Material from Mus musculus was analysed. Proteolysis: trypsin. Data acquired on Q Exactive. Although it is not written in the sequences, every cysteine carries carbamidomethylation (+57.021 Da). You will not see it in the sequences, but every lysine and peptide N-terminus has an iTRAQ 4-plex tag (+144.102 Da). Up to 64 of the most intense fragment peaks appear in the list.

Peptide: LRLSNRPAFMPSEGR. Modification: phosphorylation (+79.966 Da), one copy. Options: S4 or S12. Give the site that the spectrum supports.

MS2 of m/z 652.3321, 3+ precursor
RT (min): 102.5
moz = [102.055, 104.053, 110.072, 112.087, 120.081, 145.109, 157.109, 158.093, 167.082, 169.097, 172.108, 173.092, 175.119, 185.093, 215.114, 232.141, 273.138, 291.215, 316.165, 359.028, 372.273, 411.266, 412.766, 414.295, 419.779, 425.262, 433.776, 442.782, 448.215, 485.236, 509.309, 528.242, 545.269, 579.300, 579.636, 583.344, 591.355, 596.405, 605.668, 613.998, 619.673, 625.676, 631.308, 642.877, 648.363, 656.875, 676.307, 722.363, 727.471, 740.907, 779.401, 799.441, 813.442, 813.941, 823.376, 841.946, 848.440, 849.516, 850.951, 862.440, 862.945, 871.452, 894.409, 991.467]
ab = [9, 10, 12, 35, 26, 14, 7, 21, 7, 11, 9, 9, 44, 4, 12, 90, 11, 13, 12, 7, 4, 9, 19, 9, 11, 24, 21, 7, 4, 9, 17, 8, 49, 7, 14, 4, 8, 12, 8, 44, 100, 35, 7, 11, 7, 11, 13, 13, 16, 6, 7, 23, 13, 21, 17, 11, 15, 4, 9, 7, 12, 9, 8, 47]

Assigned site S4: LRLS(+79.97)NRPAFMPSEGR. It is S4, and not S12, that fits y5 at 545.269, y7 at 823.376 and y9 at 991.467.

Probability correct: 0.99
What each peak is:
102.055 immonium E
104.053 immonium M
112.087 immonium R-NH3
120.081 immonium F
145.109 cleaved tag
157.109 y1-H2O
158.093 y1-NH3
167.082 int(PS-H2O)
169.097 int(PA)
175.119 y1
185.093 int(PS)
215.114 y2-NH3
232.141 y2
273.138 y5 2+
316.165 int(PAF)
414.295 b2
433.776 b6-H3PO4 2+
448.215 y4
528.242 y5-NH3
545.269 y5
591.355 b9-H3PO4 2+
596.405 b4-H3PO4
619.673 precursor-H3PO4 3+
631.308 y11 2+
656.875 b10-H3PO4 2+
676.307 y6
722.363 y13-H3PO4 2+
813.442 b13-H3PO4 2+
813.941 b13-H3PO4 2+ M+1
823.376 y7
841.946 b14-H3PO4 2+
894.409 y8
991.467 y9